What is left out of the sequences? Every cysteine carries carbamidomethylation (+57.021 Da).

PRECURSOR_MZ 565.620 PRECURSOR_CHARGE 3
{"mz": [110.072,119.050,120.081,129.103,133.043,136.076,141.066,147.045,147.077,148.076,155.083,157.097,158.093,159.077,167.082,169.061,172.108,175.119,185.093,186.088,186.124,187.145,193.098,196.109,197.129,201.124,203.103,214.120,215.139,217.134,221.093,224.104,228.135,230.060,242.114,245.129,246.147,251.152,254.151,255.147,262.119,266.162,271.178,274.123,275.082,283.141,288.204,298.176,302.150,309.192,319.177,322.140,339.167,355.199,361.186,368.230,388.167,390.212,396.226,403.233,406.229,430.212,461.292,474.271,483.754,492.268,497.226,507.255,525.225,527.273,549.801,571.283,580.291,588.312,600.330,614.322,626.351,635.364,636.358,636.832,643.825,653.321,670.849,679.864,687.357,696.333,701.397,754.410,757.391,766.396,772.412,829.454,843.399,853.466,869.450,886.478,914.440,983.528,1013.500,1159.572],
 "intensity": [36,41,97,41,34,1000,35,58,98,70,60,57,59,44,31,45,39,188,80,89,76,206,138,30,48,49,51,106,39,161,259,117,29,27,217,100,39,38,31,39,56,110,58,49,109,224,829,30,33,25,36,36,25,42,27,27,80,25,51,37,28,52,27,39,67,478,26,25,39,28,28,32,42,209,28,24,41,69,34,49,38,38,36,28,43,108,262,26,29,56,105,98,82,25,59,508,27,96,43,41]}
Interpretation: YGTTLCNLHKFNVGA 99%
Mods: only the fixed ones
Formula: C75H115N21O22S
Calculated monoisotopic mass: 1693.8246 Da
Explained intensity: 26%
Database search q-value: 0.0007
Observed mass: 1693.838 Da
Order not shown by the fragments: C6-L8, H9-K10, F11-N12, G14-A15
Peak identities:
- imm Y, 136.076
- b2, 221.093
- a2, 193.098
- y7, 772.412
- y2, 147.077
- imm F, 120.081
- int. LCN, 388.167
- y14 2+, 766.396
- y11 2+, 636.832
- y12 2+, 687.357
- y10 2+, 580.291
- y10, 1159.572
- int. CNLH, 525.225
- y3, 246.147
- b3, 322.140
- imm H, 110.072
- imm C(cam), 133.043
- y14-H2O 2+, 757.391
- y3-H2O, 228.135
- int. HKFN, 527.273
- int. FNV, 361.186
- y5, 507.255
- int. KFN, 390.212

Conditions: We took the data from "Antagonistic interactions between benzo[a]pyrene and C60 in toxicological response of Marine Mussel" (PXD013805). The analysed material came from Mytilus galloprovincialis. Recorded for this sample: material: digestive gland. The proteins had been digested by trypsin. The measurements were made on LTQ Orbitrap Velos.